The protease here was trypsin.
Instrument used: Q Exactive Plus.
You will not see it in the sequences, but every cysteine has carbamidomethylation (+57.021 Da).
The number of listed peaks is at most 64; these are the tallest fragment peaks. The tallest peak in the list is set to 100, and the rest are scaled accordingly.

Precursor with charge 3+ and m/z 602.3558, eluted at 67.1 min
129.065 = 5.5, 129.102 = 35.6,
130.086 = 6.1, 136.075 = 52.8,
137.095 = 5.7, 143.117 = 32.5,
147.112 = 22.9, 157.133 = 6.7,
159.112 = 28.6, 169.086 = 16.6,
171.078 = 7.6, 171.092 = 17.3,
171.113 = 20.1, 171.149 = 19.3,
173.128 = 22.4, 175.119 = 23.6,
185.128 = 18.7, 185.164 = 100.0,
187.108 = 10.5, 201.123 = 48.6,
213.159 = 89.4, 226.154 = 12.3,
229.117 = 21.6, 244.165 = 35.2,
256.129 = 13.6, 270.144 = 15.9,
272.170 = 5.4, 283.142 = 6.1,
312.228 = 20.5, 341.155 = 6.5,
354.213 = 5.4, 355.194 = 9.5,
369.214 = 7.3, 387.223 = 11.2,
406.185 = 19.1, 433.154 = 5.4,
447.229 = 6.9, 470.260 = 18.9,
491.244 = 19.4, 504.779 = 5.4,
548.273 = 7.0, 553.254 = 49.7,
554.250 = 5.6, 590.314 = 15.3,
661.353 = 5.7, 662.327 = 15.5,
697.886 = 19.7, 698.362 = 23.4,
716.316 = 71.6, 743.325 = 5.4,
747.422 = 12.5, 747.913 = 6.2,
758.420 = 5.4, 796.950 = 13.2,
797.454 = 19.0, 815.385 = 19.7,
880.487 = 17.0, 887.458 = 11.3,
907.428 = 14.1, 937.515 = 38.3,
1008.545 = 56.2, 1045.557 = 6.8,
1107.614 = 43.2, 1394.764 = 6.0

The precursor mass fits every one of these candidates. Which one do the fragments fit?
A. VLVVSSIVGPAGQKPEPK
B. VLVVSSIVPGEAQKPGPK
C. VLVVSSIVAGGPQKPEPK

C, namely VLVVSSIVAGGPQKPEPK. Matched b and y ions stand at 13 for A, 11 for B and 15 for C.

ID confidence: 99%
Annotated peaks:
a(2) 185.164
b(2) 213.159
y(10) 1008.545
y(11) 1107.614
y(9) 937.515
y(1)-18 129.102
y(2) 244.165
y(1) 147.112
b(3) 312.228
y(14)^2+ 697.886
y(16)^2+ M+1 797.454
y(4) 470.260
y(8) 880.487
y(16)^2+ 796.950
y(15)^2+ 747.422
y(2)-18 226.154
internal-VSSI 387.223
y(3)^2+ 187.108
y(3)-18 355.194
internal-GPQ 283.142
y(1)-17 130.086
y(14) 1394.764
y(10)^2+ 504.779
internal-PQK 354.213